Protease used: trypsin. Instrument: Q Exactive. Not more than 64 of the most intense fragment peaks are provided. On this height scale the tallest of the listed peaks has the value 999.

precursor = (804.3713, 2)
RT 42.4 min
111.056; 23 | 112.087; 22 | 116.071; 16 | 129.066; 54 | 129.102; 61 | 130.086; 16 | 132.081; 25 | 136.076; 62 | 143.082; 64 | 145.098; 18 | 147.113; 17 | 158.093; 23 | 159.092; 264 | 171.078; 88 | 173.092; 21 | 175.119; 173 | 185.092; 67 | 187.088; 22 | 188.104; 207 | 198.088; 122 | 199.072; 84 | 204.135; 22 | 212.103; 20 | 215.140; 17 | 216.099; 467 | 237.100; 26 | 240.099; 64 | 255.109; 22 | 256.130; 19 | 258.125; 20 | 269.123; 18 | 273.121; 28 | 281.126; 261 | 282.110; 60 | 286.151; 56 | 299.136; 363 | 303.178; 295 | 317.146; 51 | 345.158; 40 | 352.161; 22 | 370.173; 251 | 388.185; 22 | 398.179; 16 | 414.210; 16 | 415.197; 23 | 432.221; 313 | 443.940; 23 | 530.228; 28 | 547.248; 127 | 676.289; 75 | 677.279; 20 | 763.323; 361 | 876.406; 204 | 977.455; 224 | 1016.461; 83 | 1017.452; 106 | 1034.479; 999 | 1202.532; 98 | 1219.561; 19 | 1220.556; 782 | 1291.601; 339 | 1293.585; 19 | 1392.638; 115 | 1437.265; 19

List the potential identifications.
NTTAWGTLSEDEQR 0.99

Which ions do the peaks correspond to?
112.087 -> imm. R-NH3, 145.098 -> int(TA-CO), 158.093 -> y1-NH3, 159.092 -> imm. W, 173.092 -> int(TA), 175.119 -> y1, 188.104 -> a2, 198.088 -> b2-H2O, 199.072 -> b2-NH3, 215.140 -> int(TL), 216.099 -> b2, 258.125 -> int(AW), 286.151 -> y2-NH3, 299.136 -> b3-H2O, 303.178 -> y2, 317.146 -> b3, 345.158 -> int(WGT), 370.173 -> b4-H2O, 388.185 -> b4, 414.210 -> y3-H2O, 415.197 -> y3-NH3, 432.221 -> y3, 530.228 -> y4-NH3, 547.248 -> y4, 676.289 -> y5, 763.323 -> y6, 876.406 -> y7, 977.455 -> y8, 1016.461 -> y9-H2O, 1017.452 -> y9-NH3, 1034.479 -> y9, 1220.556 -> y10, 1291.601 -> y11, 1392.638 -> y12

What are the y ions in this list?
y1, y2, y3, y4, y5, y6, y7, y8, y9, y10, y11 and y12.